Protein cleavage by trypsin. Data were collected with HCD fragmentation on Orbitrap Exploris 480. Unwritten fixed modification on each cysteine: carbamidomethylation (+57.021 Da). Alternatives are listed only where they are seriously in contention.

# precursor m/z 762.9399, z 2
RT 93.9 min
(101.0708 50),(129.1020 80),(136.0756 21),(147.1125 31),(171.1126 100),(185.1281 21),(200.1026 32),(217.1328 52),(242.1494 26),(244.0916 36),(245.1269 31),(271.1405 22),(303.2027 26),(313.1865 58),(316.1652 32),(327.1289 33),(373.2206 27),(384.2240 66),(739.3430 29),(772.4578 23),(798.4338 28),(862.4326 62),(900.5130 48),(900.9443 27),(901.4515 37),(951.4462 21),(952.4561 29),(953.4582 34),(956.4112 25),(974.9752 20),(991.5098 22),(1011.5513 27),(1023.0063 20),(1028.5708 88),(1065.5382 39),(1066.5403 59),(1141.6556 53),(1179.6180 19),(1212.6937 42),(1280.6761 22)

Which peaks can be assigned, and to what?
imm Q at 101.07; y1-H2O at 129.10; y1 at 147.11; b2 at 185.13; int(AAV) at 242.15; int(AQA) at 271.14; y3 at 303.20; b3 at 313.19; b4 at 384.22; y8 at 772.46; y9 at 900.51; y10-NH3 at 1011.55; y10 at 1028.57; y11 at 1141.66; y12 at 1212.69

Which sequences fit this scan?
1. IAQAIQQDLAAVGVK | 99%

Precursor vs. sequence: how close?
The calculated value is m/z 762.9408, and the resulting error is -1.2 ppm.

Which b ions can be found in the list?
b2, b3 and b4.

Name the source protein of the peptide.
Glutathione-binding protein GsiB (pRL110448, Q1M5T8, Rhizobium johnstonii), residues 384 to 398; number of other genes with the same peptide: 11.